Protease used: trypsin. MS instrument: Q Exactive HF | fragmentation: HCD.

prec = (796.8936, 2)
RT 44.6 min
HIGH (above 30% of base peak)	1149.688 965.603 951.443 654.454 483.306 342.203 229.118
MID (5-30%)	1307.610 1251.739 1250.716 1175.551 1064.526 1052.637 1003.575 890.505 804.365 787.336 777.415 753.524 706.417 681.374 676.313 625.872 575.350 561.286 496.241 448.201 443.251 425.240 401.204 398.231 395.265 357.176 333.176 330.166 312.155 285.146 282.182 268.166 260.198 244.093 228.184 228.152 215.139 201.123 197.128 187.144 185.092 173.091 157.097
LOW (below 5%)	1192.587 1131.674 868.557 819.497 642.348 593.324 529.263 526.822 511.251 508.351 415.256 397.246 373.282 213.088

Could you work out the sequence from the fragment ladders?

The uncharged mass of the precursor at m/z 796.8936 (2+) is 1591.773 Da.

From a start of water plus a proton (19.018), the y ions read from the C-terminal end:
y(n) 333.176: +314.158 = possibly K + W
y(n) 448.201: +115.025 = D
y(n) 561.286: +113.085 = L/I
y(n) 676.313: +115.027 = D
y(n) 804.365: +128.052 = Q
y(n) 951.443: +147.078 = F
y(n) 1064.526: +113.083 = L/I
y(n) 1192.587: +128.061 = Q
y(n) 1307.610: +115.023 = D
How far from the last y ion to MH+? 285.17 = an open gap

b ladder from the N-terminus, baseline proton = 1.007:
b2 173.091: +172.084 = possibly A + T
b4 401.204: +228.113 = possibly D + L/I, or E + V, or M + P
b5 529.263: +128.059 = Q
b6 642.348: +113.085 = L/I

From b 173.091, y 1307.610 and the neutral mass: 113.09 = L/I

From these steps alone: {172.084}LDQLFQDLD{314.158}. Any L could be I.

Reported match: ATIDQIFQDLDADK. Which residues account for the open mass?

AT weighs 172.085, for the gap of 172.084.
ADK weighs 314.159, for the gap of 314.158.
The whole peptide comes to 1591.773 Da, against 1591.773 measured.

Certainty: confident
Peak assignments:
ion	m/z
y3	333.176
y4	448.201
y5	561.286
y6	676.313
y7	804.365
y8	951.443
y9	1064.526
y10	1192.587
y11	1307.610
b2	173.091
b4	401.204
b5	529.263
b6	642.348
y7-NH3	787.336
y10-NH3	1175.551
b3-H2O	268.166
b5-H2O	511.251
internal-TID-H2O	312.155
internal-TID	330.166
internal-IDQ	357.176
Further peaks fit a co-eluting peptide: LDLTPSPDVPLAILK (2+, m/z 796.47): b2 229.118, y2 260.198, b3 342.203, y3 373.282, b4 443.251, y6 654.454, y7 753.524, y9 965.603, y10 1052.637, y11 1149.688